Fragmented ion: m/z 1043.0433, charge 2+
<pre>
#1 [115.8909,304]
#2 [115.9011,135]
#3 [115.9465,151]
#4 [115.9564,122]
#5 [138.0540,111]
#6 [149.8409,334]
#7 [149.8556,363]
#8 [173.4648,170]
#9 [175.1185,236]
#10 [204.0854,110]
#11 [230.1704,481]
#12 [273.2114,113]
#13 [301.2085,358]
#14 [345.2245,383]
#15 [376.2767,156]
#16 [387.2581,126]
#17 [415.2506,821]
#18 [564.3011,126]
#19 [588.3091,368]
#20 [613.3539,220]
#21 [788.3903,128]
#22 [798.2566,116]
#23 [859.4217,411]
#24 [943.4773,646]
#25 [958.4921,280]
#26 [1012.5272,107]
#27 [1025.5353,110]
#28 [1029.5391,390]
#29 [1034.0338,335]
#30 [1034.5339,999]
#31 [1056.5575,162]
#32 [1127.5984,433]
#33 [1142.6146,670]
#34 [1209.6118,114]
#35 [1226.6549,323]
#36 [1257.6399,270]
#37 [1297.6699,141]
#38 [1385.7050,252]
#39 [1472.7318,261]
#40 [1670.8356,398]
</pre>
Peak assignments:
ion	m/z
prec-NH3++	1034.5339
b2+	415.2506
y12+	1142.6146
b7+	943.4773
cleaved tag	230.1704
b9+	1127.5984
y9+	859.4217
y17+	1670.8356
y11+	1029.5391
y3+	345.2245
y6+	588.3091
b1+	301.2085
prec-H2O++	1034.0338
b10+	1226.6549
y10+	958.4921
y13+	1257.6399
y15+	1472.7318
y14+	1385.7050
y1+	175.1185
b4+	613.3539
b8+	1056.5575
b11+	1297.6699
y8+	788.3903
a2+	387.2581
b10-NH3+	1209.6118
a1+	273.2114
Suggested sequence: (tmt)-ANPTSQDLAVAAEAGDVAR
Probability: 99%
PTMs: a TMT 6/10/11-plex tag on the N-terminus
Molecular formula: C84[13C]4H146N25[15N]O32
Calculated mass: 2084.0701 Da
Precursor mass error: +0.9 ppm
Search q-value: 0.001

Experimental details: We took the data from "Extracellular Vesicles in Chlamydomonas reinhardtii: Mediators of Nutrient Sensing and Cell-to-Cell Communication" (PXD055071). The sample analysed here came from Chlamydomonas reinhardtii. Experimental condition: material: extracellular vesicles from culture medium. Enzyme: trypsin. Fragmentation: HCD; instrument: Orbitrap Fusion.